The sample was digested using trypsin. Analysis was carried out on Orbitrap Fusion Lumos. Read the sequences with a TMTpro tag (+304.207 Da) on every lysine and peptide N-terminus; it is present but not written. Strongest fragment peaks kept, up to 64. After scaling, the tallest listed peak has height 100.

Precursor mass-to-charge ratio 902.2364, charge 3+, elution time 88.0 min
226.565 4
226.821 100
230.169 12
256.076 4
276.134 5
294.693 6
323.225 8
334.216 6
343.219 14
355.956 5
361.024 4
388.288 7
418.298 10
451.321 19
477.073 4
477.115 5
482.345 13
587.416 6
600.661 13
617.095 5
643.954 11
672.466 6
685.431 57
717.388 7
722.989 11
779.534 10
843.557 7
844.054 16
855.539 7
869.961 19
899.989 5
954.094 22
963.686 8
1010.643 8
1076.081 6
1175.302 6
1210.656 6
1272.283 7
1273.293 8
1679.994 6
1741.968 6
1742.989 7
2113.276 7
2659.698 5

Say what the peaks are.
451.321 [y1+] | 294.693 [y2++] | 685.431 [y3+] | 343.219 [y3++] | 855.539 [y5+] | 418.298 [b1+] | 963.686 [b3+] | 482.345 [b3++] | 587.416 [b5++] | 643.954 [b6++] | 672.466 [b7++] | 722.989 [b8++] | 779.534 [b9++] | 844.054 [b10++] | 954.094 [b12++] | 1010.643 [b13++]

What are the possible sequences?
* LIKPLLGTLEYGLPHK | high

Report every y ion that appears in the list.
y1, y2, y3 and y5.

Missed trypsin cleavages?
Missed cleavages: none.

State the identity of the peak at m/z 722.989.
Ion b8++ is the peak at m/z 722.989: the first 8 residues (LIKPLLGT), charge 2+.